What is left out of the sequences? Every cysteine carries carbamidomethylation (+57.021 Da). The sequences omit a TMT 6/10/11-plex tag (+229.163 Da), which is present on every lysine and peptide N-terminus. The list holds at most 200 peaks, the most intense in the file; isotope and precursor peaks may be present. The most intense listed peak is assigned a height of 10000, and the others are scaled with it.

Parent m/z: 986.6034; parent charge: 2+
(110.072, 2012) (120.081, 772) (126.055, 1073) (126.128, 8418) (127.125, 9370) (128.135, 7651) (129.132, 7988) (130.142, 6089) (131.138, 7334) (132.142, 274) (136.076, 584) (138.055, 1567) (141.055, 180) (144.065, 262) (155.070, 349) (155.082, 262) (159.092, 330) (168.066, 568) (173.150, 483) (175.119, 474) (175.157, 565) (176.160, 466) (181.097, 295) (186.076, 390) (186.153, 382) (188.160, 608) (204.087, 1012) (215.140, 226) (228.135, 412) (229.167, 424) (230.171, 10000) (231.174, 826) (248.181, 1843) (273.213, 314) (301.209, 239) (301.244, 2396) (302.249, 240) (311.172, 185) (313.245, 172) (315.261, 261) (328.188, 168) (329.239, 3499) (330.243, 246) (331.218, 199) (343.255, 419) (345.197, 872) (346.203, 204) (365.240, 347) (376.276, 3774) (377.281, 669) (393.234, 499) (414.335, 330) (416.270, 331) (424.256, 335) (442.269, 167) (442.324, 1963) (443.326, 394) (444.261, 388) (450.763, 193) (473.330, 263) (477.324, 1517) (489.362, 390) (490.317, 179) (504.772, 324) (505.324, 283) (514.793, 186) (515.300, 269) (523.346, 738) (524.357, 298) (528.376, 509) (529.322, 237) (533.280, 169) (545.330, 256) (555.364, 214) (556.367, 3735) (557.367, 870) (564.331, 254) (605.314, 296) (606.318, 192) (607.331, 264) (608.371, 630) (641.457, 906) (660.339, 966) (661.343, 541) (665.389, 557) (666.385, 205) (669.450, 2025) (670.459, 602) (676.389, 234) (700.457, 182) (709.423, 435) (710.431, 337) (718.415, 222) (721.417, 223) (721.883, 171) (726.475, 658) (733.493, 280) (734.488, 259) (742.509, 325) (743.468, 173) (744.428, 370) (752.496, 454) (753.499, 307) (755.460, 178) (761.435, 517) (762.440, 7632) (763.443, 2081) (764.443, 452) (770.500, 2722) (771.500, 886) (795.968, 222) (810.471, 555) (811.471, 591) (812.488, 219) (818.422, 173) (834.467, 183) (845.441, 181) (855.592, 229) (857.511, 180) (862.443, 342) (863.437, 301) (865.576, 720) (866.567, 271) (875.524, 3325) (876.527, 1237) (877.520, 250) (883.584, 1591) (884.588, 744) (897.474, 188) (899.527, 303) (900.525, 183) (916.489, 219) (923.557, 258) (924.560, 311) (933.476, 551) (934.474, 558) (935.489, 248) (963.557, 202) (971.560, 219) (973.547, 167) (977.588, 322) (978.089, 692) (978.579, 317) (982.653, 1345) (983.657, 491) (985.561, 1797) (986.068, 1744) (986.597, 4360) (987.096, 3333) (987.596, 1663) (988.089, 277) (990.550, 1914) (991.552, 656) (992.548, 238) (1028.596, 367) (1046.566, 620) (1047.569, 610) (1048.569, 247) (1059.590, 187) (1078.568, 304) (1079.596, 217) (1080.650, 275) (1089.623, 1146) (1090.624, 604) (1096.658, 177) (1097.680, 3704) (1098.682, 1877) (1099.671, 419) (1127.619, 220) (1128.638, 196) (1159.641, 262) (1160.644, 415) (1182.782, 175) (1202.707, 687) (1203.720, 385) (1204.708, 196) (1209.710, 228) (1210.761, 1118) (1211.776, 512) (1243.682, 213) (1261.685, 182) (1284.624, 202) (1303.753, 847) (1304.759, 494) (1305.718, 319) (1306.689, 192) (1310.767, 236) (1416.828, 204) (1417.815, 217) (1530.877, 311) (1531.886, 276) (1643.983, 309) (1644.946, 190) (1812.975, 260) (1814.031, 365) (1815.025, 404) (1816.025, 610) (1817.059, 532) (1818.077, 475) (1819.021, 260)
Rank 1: VLNLTLVDLPGMTK
Probability correct: 99%
Modifications: only the fixed ones; Formula: C84[13C]8H160N18[15N]2O24S; Monoisotopic mass: 1971.1844 Da; Cleavages seen: 13 of 13; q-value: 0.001; Organism: Homo sapiens; Measured neutral mass: 1971.192 Da; Order not fixed by the main ion series: none
Ion assignments:
y(1)	376.28
y(2)	477.32
y(3)	608.37
y(4)	665.39
y(5)	762.44
y(6)	875.52
y(7)	990.55
y(8)	1089.62
y(9)	1202.71
y(10)	1303.75
y(11)	1416.83
y(12)	1530.88
b(1)	329.24
b(2)	442.32
b(3)	556.37
b(4)	669.45
b(5)	770.50
b(6)	883.58
b(7)	982.65
b(8)	1097.68
b(9)	1210.76
y(5)-H2O	744.43
y(6)-H2O	857.51
b(5)-H2O	752.50
b(6)-H2O	865.58
b(8)-NH3	1080.65
a(1)	301.24
a(3)	528.38
a(4)	641.46
a(5)	742.51
a(6)	855.59
prec-H2O++	977.59
prec-NH3++	978.09
prec++	986.60
internal PG	155.08
internal LT	215.14
internal LN	228.14
internal LVD	328.19
internal LNLT	442.27
whole tag	230.17
tag reporter	126.13
tag reporter	127.13
tag reporter	128.14
tag reporter	129.13
tag reporter	130.14
tag reporter	131.14
tag reporter iso1	132.14
whole tag iso1	231.17
a(1) iso1	302.25
b(1) iso1	330.24
y(1) iso1	377.28
b(2) iso1	443.33
b(3) iso1	557.37
b(4) iso1	670.46
b(5)-H2O iso1	753.50
y(5) iso1	763.44
y(5) iso2	764.44
b(5) iso1	771.50
y(6) iso1	876.53
b(6) iso1	884.59
b(7) iso1	983.66
prec++ iso1	987.10
prec++ iso2	987.60
prec++ iso3	988.09
y(7) iso1	991.55
y(7) iso2	992.55
y(8) iso1	1090.62
b(8) iso1	1098.68
y(9) iso1	1203.72
y(10) iso1	1304.76
y(12) iso1	1531.89

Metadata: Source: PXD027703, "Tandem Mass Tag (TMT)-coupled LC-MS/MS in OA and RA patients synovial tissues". Source species: Homo sapiens. Sample conditions: run type: fraction series; material: synovial tissue; mixed groups: rheumatoid arthritis pools and osteoarthritis pools; extract: high pH reversed-phase peptide fraction. Proteins were proteolysed with trypsin. MS instrument: Q Exactive | fragmentation: HCD.